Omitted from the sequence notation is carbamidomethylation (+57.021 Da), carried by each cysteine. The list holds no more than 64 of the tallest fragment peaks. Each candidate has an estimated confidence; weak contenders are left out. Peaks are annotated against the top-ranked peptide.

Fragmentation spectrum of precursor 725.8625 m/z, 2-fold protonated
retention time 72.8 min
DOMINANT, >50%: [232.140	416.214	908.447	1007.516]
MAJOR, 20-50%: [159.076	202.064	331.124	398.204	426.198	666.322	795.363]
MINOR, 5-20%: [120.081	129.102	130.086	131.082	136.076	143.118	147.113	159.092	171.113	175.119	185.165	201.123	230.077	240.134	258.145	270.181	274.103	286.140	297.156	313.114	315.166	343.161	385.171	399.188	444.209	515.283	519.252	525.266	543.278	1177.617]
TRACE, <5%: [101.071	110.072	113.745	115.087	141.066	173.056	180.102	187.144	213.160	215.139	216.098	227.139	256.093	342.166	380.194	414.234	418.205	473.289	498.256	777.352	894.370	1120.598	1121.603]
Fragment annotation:
m/z 120.08: F immonium
m/z 131.08: a2
m/z 141.07: b2-18
m/z 143.12: int. GI-28
m/z 159.08: b2
m/z 171.11: int. GI
m/z 173.06: int. GD
m/z 175.12: y1
m/z 185.17: int. IV-28
m/z 213.16: int. IV
m/z 230.08: int. GDG
m/z 232.14: y2
m/z 256.09: b3-18
m/z 270.18: int. GIV
m/z 274.10: b3
m/z 286.14: int. DGI
m/z 313.11: b4-18
m/z 331.12: b4
m/z 343.16: int. GDGI
m/z 416.21: a5
m/z 418.21: y4
m/z 426.20: b5-18
m/z 444.21: b5
m/z 515.28: a6
m/z 519.25: y5
m/z 525.27: b6-18
m/z 543.28: b6
m/z 666.32: y6
m/z 777.35: y7-18
m/z 795.36: y7
m/z 908.45: y8
m/z 1007.52: y9
m/z 1120.60: y10
m/z 1121.60: y10 M+1
m/z 1177.62: y11
Top candidate: TGDGIVIEFTADGR (99%)
Modifications: none | Theoretical neutral mass: 1449.7100 Da | Mass error: +0.3 ppm | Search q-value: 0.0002

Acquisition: The sample was digested using trypsin. Analysis was carried out on Q Exactive.